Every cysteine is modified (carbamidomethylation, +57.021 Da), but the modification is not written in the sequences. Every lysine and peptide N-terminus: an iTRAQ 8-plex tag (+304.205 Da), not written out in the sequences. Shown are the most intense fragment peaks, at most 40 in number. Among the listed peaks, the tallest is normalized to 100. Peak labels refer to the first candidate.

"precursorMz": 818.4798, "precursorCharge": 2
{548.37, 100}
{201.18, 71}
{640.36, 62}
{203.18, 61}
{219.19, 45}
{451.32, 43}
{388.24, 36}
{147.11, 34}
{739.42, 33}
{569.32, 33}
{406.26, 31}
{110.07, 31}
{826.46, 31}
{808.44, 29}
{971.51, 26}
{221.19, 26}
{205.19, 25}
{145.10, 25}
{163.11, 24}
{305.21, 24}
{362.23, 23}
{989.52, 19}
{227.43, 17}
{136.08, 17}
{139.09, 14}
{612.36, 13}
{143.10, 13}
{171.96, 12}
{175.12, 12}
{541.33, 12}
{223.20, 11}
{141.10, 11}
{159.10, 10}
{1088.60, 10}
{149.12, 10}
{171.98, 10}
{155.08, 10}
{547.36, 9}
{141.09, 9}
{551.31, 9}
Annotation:
mz,ion
136.08,imm(Y)
305.21,cleaved tag
406.26,b1
451.32,y1
541.33,a2
548.37,y2
551.31,b2-H2O
569.32,b2
612.36,a3
640.36,b3
739.42,b4
808.44,b5-H2O
826.46,b5
971.51,b6-H2O
989.52,b6
Likeliest peptide: TYAVSYVPK (almost certain)
Modifications: only the fixed ones | Chemical formula: C63[13C]14H122N16[15N]2O20 | Monoisotopic mass: 1634.9493 Da | Measured neutral mass: 1634.945 Da | Residues the ladder does not order: none

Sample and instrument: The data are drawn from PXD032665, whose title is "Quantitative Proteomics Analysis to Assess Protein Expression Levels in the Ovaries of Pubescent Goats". The sample is from Capra hircus. Recorded for this sample: strain: Anhui white goat; material: ovary; itraq mix: prepubertal and pubertal ovaries. Proteins were cut into peptides with trypsin. Spectrometer: Q Exactive HF.